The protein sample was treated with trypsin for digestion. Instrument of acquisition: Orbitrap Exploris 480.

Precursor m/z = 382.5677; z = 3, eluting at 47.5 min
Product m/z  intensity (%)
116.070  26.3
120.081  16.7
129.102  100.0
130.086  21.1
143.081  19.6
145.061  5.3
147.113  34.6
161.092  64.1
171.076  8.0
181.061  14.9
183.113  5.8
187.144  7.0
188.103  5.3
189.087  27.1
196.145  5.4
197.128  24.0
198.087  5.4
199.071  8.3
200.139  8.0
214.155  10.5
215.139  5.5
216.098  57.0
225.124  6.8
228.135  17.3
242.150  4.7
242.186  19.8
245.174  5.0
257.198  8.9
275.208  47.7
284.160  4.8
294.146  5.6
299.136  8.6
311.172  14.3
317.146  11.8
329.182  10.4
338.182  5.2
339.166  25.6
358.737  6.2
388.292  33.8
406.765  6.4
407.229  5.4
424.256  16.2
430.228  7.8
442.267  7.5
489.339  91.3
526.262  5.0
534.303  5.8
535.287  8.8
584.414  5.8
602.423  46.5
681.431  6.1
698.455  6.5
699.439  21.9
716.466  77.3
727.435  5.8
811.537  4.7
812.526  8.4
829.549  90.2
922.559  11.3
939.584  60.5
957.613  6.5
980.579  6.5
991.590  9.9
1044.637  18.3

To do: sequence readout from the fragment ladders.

From precursor m/z 382.5677 and charge 3+, the neutral mass comes to 1144.681 Da.

y ions, from the C-terminus, starting at water plus a proton (19.018):
y1 147.113: +128.095 = K
y2 275.208: +128.095 = K
y3 388.292: +113.084 = L/I
y4 489.339: +101.047 = T
y5 602.423: +113.084 = L/I
y6 716.466: +114.043 = N
y7 829.549: +113.083 = L/I
y8 957.613: +128.064 = Q
y9 1044.637: +87.024 = S
Gap between the last y ion and the whole peptide (MH+): 101.05 = T

The b series goes from the N-terminus, and its starting value is a proton (1.007):
b2 189.087: +188.080 = perhaps G + M, or S + T (order unknown)
b3 317.146: +128.059 = Q
b4 430.228: +113.082 = L/I

The matched sequence, TSQLNLTLKK, has a theoretical mass of 1144.682 Da. Caveat: nothing in these steps tells L from I.

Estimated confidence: 0.99
Explained peaks:
147.113: y1 +K
275.208: y2 +K
388.292: y3 +L
489.339: y4 +T
245.174: y4 2+
602.423: y5 +L
716.466: y6 +N
358.737: y6 2+
829.549: y7 +L
957.613: y8 +Q
1044.637: y9 +S
189.087: b2 +TS
317.146: b3 +Q
430.228: b4 +L
129.102: y1-H2O
130.086: y1-NH3
257.198: y2-H2O
584.414: y5-H2O
698.455: y6-H2O
699.439: y6-NH3
811.537: y7-H2O
812.526: y7-NH3
406.765: y7-NH3 2+
171.076: b2-H2O
299.136: b3-H2O
526.262: b5-H2O
161.092: a2
187.144: internal-LT-CO
188.103: internal-SQ-CO
197.128: internal-LT-H2O
198.087: internal-SQ-H2O
200.139: internal-LN-CO
214.155: internal-QL-CO
215.139: internal-LT
216.098: internal-SQ
228.135: internal-LN
242.150: internal-QL
242.186: internal-LK
311.172: internal-SQL-H2O
329.182: internal-SQL
442.267: internal-LNLT